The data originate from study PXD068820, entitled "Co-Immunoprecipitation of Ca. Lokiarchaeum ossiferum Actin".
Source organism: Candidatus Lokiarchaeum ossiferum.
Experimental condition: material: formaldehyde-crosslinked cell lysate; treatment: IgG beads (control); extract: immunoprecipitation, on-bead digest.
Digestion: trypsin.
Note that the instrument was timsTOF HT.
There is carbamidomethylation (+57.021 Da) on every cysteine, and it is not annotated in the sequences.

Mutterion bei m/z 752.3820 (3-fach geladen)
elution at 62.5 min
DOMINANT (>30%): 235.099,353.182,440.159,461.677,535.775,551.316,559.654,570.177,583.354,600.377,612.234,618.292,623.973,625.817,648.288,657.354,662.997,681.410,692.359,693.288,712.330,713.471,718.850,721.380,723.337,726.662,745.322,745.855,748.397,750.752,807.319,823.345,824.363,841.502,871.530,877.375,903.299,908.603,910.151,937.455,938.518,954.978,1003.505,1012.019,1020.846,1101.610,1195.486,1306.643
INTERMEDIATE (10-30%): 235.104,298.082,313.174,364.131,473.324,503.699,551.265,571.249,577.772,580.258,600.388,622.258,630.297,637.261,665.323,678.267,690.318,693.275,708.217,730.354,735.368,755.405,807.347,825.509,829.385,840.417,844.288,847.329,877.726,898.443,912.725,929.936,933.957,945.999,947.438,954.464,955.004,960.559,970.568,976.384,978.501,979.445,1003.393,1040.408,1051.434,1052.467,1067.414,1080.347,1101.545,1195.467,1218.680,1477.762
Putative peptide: YAIPGYNFNNMEQLQAIIR
Certainty: 90%
Other contenders: none in contention
Molecular formula: C102H155N27O29S
Calculated mass: 2254.1205 Da
Error: +1.6 ppm
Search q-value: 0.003
Protein match: Fructose-bisphosphate aldolase class 2 (NEF87_000622, A0ABY6HN82)
Residues: 24-42
Organism: Candidatus Lokiarchaeum
Measured neutral mass: 2254.124 Da
Order not fixed by the main ion series: Y1-A2, P4-Y6, N7-N10, E12-Q13, Q15-R19
Matched peaks:
600.377	y5
713.471	y6
970.568	y8
1101.610	y9
551.316	y9^2+
954.464	y16^2+
235.104	b2
665.323	b6
583.354	y5-NH3